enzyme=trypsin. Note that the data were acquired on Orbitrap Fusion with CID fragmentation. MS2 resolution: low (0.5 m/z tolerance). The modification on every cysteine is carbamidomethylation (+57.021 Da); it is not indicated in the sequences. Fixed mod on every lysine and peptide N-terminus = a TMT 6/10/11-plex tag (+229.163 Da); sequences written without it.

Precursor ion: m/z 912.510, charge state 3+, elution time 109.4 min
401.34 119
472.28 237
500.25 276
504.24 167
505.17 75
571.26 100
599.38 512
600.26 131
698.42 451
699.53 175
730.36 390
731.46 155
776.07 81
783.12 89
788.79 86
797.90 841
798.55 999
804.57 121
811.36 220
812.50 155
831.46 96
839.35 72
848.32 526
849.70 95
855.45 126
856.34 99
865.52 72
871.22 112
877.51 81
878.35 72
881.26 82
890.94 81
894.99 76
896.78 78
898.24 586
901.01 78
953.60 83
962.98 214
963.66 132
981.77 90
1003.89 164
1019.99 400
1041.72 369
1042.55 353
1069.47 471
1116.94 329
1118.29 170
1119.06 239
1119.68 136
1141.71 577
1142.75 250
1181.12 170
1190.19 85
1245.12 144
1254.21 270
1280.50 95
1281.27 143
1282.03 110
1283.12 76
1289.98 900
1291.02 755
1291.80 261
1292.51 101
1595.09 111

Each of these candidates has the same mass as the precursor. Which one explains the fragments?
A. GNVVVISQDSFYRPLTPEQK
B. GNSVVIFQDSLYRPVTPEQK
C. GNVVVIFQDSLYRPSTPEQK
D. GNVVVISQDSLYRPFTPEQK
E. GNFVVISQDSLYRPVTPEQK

Answer: A
Number of matched b and y ions: 23 for A, 9 for B, 15 for C, 20 for D and 9 for E.

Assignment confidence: 0.99
Ion assignments: y2 (504.24), y4 (730.36), y5 (831.46), y7 (1041.72), y11 (1595.09), y11^2 (797.90), y12^2 (855.45), y14^2 (962.98), y15^2 (1019.99), y16^2 (1069.47), y17^2 (1119.06), b2 (401.34), b3 (500.25), b4 (599.38), b5 (698.42), b9 (1141.71), b13^2 (848.32), b14^2 (896.78), b16^2 (1003.89), b18^2 (1116.94), b19^2 (1181.12), a3 (472.28), y2 iso1 (505.17), b4 iso1 (600.26), b5 iso1 (699.53), y4 iso1 (731.46), b9 iso1 (1142.75)